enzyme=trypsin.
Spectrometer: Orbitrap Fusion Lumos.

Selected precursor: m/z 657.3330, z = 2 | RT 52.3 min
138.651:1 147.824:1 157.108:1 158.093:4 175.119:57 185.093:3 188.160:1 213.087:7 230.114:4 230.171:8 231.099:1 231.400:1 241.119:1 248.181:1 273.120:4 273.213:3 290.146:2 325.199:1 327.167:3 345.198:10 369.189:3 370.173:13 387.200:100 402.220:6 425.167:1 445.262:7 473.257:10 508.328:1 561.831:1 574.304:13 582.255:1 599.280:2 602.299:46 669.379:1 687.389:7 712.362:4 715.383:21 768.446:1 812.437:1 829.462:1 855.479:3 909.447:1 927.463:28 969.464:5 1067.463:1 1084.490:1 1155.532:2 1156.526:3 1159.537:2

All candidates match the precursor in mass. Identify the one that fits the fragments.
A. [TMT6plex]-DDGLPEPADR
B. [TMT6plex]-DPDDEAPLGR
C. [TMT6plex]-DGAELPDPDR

Candidate C, [TMT6plex]-DGAELPDPDR. The number of matched b and y ions is 4 for A, 3 for B and 13 for C.

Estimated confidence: 0.99
Fragment ions: {"y3": 387.20, "y1": 175.12, "b4": 602.30, "b7": 927.46, "b5": 715.38, "a4": 574.30, "y3-NH3": 370.17, "b1": 345.20, "b3": 473.26, "intact tag": 230.17, "a5": 687.39, "a3": 445.26, "int(PD)": 213.09, "b2": 402.22, "y9": 969.46, "y2-NH3": 273.12, "y6": 712.36, "y1-NH3": 158.09, "y3-H2O": 369.19, "int(PD-CO)": 185.09, "y5": 599.28, "y2": 290.15, "y5-NH3": 582.26, "b6": 812.44, "b7-H2O": 909.45, "int(PDPD)": 425.17, "y1-H2O": 157.11}